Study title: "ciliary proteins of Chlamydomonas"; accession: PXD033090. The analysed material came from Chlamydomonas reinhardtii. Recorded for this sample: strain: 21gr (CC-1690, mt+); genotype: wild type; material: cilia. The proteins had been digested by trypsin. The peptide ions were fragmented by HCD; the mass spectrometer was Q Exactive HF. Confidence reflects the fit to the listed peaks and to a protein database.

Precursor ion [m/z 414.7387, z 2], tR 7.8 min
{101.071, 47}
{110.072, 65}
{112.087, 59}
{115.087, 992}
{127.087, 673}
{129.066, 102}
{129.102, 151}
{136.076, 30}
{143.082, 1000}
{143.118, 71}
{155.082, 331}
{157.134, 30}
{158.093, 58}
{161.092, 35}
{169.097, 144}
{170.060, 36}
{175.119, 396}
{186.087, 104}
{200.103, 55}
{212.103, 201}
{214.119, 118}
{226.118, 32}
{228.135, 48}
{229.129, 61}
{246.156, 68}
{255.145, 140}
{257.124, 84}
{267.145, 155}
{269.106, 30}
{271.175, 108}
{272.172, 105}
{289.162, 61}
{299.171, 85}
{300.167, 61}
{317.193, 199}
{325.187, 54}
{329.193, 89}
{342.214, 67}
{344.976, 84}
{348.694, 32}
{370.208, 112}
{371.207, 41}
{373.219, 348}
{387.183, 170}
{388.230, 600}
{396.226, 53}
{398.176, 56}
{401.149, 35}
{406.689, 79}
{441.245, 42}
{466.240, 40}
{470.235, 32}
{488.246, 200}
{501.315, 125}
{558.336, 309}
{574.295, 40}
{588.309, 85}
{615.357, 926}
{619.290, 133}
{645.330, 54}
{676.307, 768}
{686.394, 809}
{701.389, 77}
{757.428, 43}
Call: AAAGGLAAAR - confident
Formula: C34H61N13O11
Precursor error: +1.8 ppm
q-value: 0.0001
Protein match: Importin subunit alpha (CHLRE_02g094350v5, A0A2K3E1G3)
Protein positions: 533-542
Protein's organism: Chlamydomonas reinhardtii
Neutral mass: 827.463 Da
Interpreted peaks: internal AG-CO = 101.071, immonium R-NH3 = 112.087, a2 = 115.087, internal AG = 129.066, b2 = 143.082, y1-NH3 = 158.093, y1 = 175.119, internal AGG = 186.087, internal AAG = 200.103, b3 = 214.119, internal GGL = 228.135, y2-NH3 = 229.129, y2 = 246.156, internal AAGG = 257.124, internal AGGL = 299.171, y3-NH3 = 300.167, y3 = 317.193, y4-NH3 = 371.207, y4 = 388.230, b6 = 441.245, y5 = 501.315, y6 = 558.336, y7 = 615.357, y8 = 686.394, y9 = 757.428
Likely co-fragmented peptide: GPGMDTPR (2+, m/z 415.70): b2 = 155.082, b3 = 212.103, y2 = 272.172, y3 = 373.219, y4 = 488.246, y5 = 619.290, y6 = 676.307